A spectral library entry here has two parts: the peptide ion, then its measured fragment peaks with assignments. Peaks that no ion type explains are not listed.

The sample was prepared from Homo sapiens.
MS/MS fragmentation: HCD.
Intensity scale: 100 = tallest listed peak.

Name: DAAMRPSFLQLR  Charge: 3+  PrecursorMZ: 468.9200
120.081 4 = Imm-F
159.076 36 = a2
175.119 5 = y1
187.071 20 = b2
258.108 3 = b3
288.201 4 = y2
359.185 3 = internal-AMR
416.261 8 = y3
508.803 5 = y8++
529.346 4 = y4
574.323 35 = y9++
601.333 2 = y10-NH3++
609.841 100 = y10++
645.359 4 = y11++
858.391 1 = b8-H2O
860.500 7 = y7
876.400 2 = b8
ID confidence: very strong

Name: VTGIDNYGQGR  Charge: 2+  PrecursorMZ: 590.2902
173.128 29 = a2
175.119 18 = y1
183.113 6 = b2-H2O
201.123 26 = b2
232.140 6 = y2
240.134 29 = b3-H2O
258.145 8 = b3
417.220 36 = y4
580.288 37 = y5
694.322 37 = y6
809.351 100 = y7
922.440 10 = y8
962.431 6 = y9-NH3
979.461 93 = y9
1080.509 19 = y10
ID confidence: very strong